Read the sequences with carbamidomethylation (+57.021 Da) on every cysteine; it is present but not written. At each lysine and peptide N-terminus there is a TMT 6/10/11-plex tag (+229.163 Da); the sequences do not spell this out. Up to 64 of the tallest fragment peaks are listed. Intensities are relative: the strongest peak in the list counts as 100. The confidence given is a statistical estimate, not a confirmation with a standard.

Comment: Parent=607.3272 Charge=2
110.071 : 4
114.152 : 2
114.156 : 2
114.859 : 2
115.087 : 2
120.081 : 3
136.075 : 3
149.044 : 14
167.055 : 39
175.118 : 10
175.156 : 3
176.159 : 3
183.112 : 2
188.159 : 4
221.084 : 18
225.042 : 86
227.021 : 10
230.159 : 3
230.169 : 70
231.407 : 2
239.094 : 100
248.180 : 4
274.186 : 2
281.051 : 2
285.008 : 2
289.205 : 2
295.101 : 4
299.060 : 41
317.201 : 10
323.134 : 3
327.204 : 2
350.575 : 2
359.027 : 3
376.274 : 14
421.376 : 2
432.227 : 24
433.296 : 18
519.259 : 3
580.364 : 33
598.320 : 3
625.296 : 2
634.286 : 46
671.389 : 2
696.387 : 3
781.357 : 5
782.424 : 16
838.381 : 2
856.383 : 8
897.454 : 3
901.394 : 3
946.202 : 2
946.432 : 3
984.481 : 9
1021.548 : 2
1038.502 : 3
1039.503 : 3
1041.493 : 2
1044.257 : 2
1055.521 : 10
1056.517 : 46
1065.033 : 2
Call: SDSDFGK
Confidence: secure
Also possible: -
Modifications: only the fixed ones
Chemical formula: C47[13C]8H86N10[15N]2O18
Calculated monoisotopic mass: 1212.6392 Da
Precursor error: +0.5 ppm
Measured neutral mass: 1212.640 Da
Residues whose order the peaks leave open: none
Annotated peaks: 120.081 F immonium, 230.169 whole tag, 289.205 a1, 317.201 b1, 376.274 y1, 432.227 b2, 433.296 y2, 519.259 b3, 580.364 y3, 598.320 precursor-H2O²⁺, 634.286 b4, 781.357 b5, 782.424 y5, 838.381 b6, 897.454 y6

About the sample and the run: The biological material was derived from Chlamydomonas reinhardtii. The sample: method: TMT 6-plex, Q Exactive Plus. For digestion, trypsin was used. Dissociation method: HCD.